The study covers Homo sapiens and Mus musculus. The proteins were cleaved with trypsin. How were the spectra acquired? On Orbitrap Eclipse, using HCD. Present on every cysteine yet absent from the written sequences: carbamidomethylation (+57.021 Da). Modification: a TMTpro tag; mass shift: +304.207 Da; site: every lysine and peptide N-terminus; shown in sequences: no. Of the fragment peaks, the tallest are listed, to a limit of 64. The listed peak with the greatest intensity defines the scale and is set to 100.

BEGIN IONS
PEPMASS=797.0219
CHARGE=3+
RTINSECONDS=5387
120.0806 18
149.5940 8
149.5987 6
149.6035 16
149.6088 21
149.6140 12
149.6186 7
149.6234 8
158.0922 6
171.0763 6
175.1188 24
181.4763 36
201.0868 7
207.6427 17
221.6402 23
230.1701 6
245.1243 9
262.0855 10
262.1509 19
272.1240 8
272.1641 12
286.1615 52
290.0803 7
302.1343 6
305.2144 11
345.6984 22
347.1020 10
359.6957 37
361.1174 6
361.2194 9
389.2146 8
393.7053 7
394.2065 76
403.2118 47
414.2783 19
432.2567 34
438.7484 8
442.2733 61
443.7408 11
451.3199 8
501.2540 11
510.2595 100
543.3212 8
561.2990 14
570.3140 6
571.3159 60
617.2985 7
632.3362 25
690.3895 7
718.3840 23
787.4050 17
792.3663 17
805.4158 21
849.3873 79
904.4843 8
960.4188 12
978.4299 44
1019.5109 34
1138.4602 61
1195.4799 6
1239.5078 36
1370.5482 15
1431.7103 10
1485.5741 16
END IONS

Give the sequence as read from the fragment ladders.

The uncharged mass of the precursor at m/z 797.0219 (3+) is 2388.044 Da.

We read the y series from the C-terminus, starting from water plus a proton (19.018):
y1 175.1188: +156.1010 = R
y2 262.1509: +87.0321 = S
y3 361.2194: +99.0685 = V
y4 432.2567: +71.0373 = A
y5 561.2990: +129.0423 = E
y6 632.3362: +71.0372 = A
y7 792.3663: +160.0301 = C(+57.02)
y8 849.3873: +57.0210 = G
y9 978.4299: +129.0426 = E
y10 1138.4602: +160.0303 = C(+57.02)
y11 1239.5078: +101.0476 = T
y12 1370.5482: +131.0404 = M
y13 1485.5741: +115.0259 = D
Remaining mass between the last y ion and MH+: 903.48 = a gap that this step does not resolve

We read the b series from the N-terminus, starting from a proton (1.007):
b1 442.2733: +441.2660 = H with the terminal +304.21
b2 571.3159: +129.0426 = E
b3 718.3840: +147.0681 = F
b4 805.4158: +87.0318 = S
b5 904.4843: +99.0685 = V
b6 1019.5109: +115.0266 = D

Result: HEFSVDMTCEGCAEAVSR, 2388.047 Da (calculated).

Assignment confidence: very strong
Peak annotations: 120.0806 is immonium F; 158.0922 is y1-NH3; 175.1188 is y1; 201.0868 is internal-AE; 221.6402 is b1²⁺; 245.1243 is y2-NH3; 262.0855 is internal-TC; 262.1509 is y2; 272.1240 is internal-AEA; 286.1615 is b2²⁺; 290.0803 is internal-CE; 302.1343 is internal-SVD; 305.2144 is whole tag; 347.1020 is internal-CEG; 359.6957 is b3²⁺; 361.1174 is internal-CAE; 361.2194 is y3; 394.2065 is b4-H2O²⁺; 403.2118 is b4²⁺; 414.2783 is a1; 432.2567 is y4; 442.2733 is b1; 443.7408 is b5-H2O²⁺; 501.2540 is b6-H2O²⁺; 510.2595 is b6²⁺; 543.3212 is a2; 561.2990 is y5; 571.3159 is b2; 617.2985 is b8-H2O²⁺; 632.3362 is y6; 690.3895 is a3; 718.3840 is b3; 787.4050 is b4-H2O; 792.3663 is y7; 805.4158 is b4; 849.3873 is y8; 904.4843 is b5; 960.4188 is y9-H2O; 978.4299 is y9; 1019.5109 is b6; 1138.4602 is y10; 1239.5078 is y11; 1370.5482 is y12; 1485.5741 is y13